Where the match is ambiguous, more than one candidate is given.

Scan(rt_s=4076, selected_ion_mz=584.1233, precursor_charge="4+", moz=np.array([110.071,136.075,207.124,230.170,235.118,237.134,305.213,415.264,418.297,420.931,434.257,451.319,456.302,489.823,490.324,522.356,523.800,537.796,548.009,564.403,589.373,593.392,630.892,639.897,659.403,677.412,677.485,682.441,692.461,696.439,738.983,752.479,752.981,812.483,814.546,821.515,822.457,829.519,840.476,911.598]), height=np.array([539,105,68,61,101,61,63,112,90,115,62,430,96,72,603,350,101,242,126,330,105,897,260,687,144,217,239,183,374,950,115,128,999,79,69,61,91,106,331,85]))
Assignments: imm H at 110.071, int. HV at 237.134, tag ion at 305.213, y5++ at 415.264, b1 at 434.257, y1 at 451.319, b3++ at 490.324, y2 at 522.356, b9+++ at 548.009, b5++ at 589.373, y3 at 593.392, b6-H2O++ at 630.892, b6++ at 639.897, y4 at 692.461, b7++ at 696.439, b8++ at 752.981, b9++ at 821.515, y5 at 829.519
Best candidate: (tmtpro)-EIK(tmtpro)PTTILHVAAK(tmtpro) 99%
PTMs: a TMTpro tag on the N-terminus, a TMTpro tag on K3 and a TMTpro tag on K13; Monoisotopic mass: 2332.4664 Da; Share of listed intensity explained: 69%; Precursor neutral mass: 2332.464 Da
Probably co-isolated: (tmtpro)-IATSYPHLLK(tmtpro) [z=3] - y2 at 564.403, b4 at 677.412, y3 at 677.485, y4 at 814.546, b5 at 840.476, y5 at 911.598

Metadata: Digestion of the proteins employed trypsin. Instrument: Orbitrap Fusion Lumos.